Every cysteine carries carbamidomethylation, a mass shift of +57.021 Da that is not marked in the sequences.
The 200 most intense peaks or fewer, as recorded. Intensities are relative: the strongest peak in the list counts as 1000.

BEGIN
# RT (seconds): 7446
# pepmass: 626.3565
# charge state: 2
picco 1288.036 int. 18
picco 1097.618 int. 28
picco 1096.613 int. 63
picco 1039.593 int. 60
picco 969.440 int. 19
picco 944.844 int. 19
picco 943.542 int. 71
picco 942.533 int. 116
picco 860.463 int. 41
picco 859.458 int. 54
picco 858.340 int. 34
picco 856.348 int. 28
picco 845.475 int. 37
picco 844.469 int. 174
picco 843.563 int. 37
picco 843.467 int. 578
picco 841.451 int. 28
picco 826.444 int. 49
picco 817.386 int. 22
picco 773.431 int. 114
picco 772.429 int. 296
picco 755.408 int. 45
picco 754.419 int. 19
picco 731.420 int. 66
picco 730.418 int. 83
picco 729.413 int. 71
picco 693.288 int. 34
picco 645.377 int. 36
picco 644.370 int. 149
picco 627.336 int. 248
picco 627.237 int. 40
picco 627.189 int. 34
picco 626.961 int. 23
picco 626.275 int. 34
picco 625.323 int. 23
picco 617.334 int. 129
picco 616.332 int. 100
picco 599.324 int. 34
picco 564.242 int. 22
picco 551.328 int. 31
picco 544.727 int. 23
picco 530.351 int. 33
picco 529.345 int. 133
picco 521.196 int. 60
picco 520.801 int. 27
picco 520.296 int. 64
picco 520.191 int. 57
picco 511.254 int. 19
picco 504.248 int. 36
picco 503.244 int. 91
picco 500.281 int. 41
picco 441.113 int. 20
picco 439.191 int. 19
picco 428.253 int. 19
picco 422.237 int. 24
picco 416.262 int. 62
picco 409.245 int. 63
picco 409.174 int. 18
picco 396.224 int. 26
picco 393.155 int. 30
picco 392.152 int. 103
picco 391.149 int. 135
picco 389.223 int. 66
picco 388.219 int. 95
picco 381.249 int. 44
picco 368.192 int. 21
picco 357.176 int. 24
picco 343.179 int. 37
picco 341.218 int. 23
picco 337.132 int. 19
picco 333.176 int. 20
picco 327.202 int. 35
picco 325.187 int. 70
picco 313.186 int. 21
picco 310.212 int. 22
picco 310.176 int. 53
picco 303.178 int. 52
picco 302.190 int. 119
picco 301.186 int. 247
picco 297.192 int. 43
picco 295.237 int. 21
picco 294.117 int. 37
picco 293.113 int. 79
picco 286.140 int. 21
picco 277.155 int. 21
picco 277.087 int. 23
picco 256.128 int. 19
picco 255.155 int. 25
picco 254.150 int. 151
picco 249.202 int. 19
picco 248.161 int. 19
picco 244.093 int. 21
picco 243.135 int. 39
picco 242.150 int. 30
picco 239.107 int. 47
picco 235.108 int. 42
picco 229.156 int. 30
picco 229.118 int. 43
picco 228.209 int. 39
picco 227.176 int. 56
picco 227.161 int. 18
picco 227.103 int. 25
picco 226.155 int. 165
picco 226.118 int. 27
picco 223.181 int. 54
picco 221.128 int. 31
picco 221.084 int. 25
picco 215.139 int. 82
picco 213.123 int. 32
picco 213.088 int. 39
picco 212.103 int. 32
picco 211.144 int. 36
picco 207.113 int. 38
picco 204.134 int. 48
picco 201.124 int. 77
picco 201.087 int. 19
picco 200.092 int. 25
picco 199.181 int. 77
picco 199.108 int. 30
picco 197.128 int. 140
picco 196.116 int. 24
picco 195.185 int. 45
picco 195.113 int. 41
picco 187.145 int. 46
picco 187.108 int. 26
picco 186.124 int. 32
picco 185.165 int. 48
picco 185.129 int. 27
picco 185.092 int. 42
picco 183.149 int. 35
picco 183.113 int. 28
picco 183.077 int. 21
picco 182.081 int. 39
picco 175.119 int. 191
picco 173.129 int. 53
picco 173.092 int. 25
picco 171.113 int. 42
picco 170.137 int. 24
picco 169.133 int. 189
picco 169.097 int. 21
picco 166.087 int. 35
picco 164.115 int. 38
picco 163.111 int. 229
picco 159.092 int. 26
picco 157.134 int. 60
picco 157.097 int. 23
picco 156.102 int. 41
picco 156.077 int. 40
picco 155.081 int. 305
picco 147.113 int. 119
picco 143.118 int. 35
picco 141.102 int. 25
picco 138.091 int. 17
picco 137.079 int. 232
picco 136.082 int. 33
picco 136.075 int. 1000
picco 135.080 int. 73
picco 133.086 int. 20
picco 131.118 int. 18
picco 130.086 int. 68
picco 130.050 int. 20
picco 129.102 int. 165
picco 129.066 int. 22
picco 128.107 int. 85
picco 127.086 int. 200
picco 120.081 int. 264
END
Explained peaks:
175.12 → y1 +R
303.18 → y2 +Q
416.26 → y3 +L
529.35 → y4 +L
644.37 → y5 +D
772.43 → y6 +Q
843.47 → y7 +A
422.24 → y7++
942.53 → y8 +V
1039.59 → y9 +P
520.30 → y9++
1096.61 → y10 +G
156.10 → b1 +(+42.01)-I
213.12 → b2 +G
310.18 → b3 +P
409.25 → b4 +V
754.42 → y6-H2O
755.41 → y6-NH3
826.44 → y7-NH3
195.11 → b2-H2O
128.11 → a1
185.13 → a2
381.25 → a4
254.15 → internal GPV
325.19 → internal GPVA
357.18 → internal QDL
396.22 → internal PVAQ
511.25 → internal PVAQD
255.16 → internal GPV isotope
520.80 → y9++ isotope
530.35 → y4 isotope
645.38 → y5 isotope
773.43 → y6 isotope
844.47 → y7 isotope
845.48 → y7 2nd isotope
943.54 → y8 isotope
1097.62 → y10 isotope
Peptide matches:
- (+42.01)-IGPVAQDLLQR (90%)
Backbone bonds with an ion: 10 of 10
From protein: Ribosomal protein S6 kinase alpha-4 (RPS6KA4, O75676)
Position in protein: 265-275

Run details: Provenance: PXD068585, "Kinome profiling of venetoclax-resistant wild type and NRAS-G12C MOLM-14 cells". This one is from Homo sapiens. Sample conditions: strain: MOLM-14; material: cells; genotype: NRAS G12C; extract: multiplexed kinase inhibitor bead enrichment. Protease for the digest: trypsin. Run on Q Exactive HF, fragmented with HCD.